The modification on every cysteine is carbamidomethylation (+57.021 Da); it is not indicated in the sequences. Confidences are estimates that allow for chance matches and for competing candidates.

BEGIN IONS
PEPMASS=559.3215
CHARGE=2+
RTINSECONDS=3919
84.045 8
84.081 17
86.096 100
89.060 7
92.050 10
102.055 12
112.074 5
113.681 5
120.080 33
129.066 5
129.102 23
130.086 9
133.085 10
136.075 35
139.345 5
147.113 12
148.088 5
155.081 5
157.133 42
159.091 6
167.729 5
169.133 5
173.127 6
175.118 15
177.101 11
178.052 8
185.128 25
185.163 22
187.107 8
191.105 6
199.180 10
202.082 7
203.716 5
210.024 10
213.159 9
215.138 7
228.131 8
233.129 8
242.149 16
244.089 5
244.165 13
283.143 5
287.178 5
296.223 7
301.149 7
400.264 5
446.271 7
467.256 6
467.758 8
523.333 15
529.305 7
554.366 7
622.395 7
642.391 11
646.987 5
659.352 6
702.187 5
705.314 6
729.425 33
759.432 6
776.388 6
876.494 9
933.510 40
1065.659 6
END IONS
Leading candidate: ALGFSLERPK (confident)
Formula: C51H84N14O14 | Monoisotopic mass: 1116.6291 Da | Explained intensity: 54% | Bonds covered: 8 of 9 | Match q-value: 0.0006 | Residues whose order the peaks leave open: A1-L2
Labelled peaks: imm(L/I) = 86.096, a2 = 157.133, y8 = 933.510, imm(F) = 120.080, y6 = 729.425, b2 = 185.128, y1-18 = 129.102, imm(K-17) = 84.081, b3 = 242.149, y2 = 244.165, y1 = 147.113, imm(E) = 102.055, y5 = 642.391, y7 = 876.494, y1-17 = 130.086, imm(E-18) = 84.045, y4 = 529.305, y8^2 = 467.256, y3 = 400.264

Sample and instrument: Sample conditions: organism: bacterioplankton community (unclassified bacteria); material: seawater, 0.2-3 µm filter fraction (free-living bacteria); setting: coastal North Sea, 1 m depth, spring phytoplankton bloom; time: sampling day 7; time of day: 9 pm (late); fraction: gel slice 20. Peptides were produced with trypsin as the protease. Acquisition: HCD on Q Exactive.